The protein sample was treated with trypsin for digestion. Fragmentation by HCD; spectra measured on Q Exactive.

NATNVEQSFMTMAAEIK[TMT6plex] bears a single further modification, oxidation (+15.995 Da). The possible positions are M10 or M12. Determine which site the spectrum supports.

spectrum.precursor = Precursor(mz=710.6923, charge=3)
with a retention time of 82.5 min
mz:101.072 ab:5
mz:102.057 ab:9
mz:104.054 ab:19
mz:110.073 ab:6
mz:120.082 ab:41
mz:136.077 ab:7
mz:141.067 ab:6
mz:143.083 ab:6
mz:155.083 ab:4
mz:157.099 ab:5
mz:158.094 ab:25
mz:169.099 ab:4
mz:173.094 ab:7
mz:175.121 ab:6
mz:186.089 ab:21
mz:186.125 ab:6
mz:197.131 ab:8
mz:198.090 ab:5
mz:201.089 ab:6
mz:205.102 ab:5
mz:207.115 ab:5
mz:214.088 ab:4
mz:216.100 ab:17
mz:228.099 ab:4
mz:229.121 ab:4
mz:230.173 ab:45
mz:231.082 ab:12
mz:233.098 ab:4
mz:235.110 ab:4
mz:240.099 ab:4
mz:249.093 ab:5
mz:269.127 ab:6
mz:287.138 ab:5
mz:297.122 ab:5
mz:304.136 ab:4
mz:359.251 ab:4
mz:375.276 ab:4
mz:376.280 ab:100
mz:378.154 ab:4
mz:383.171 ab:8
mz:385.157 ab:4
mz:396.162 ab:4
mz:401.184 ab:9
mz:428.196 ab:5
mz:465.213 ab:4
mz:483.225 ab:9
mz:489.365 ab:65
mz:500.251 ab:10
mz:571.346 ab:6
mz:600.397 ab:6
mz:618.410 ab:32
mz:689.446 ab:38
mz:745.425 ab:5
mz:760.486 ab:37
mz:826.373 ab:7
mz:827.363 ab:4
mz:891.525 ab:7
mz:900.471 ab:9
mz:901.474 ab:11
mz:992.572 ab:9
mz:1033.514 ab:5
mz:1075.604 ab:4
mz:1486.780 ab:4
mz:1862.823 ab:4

Localization to M10 is in line with y6 at 891.525 and y7 at 992.572; localization to M12 is not. The modification is assigned to M10: NATNVEQSFM[Oxidation]TMAAEIK[TMT6plex].

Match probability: 99%
Peaks accounted for: 101.072 immonium Q | 102.057 immonium E | 104.054 immonium M | 120.082 immonium F | 143.083 int. AA | 155.083 int. AT-H2O | 158.094 a2 | 173.094 int. AT | 186.089 b2 | 198.090 int. TN-H2O | 201.089 int. AE | 205.102 int. TM-CO | 207.115 int. SF-CO | 216.100 int. TN | 229.121 int. VE | 230.173 whole tag | 231.082 int. M[Oxidation]T-H2O | 233.098 int. TM | 235.110 int. SF | 249.093 int. M[Oxidation]T | 269.127 b3-H2O | 287.138 b3 | 304.136 int. TMA | 359.251 y1-NH3 | 376.280 y1 | 378.154 int. FM[Oxidation]T-H2O | 383.171 b4-H2O | 396.162 int. FM[Oxidation]T | 401.184 b4 | 483.225 b5-NH3 | 489.365 y2 | 500.251 b5 | 600.397 y3-H2O | 618.410 y3 | 689.446 y4 | 760.486 y5 | 826.373 b8-H2O | 827.363 b8-NH3 | 891.525 y6 | 992.572 y7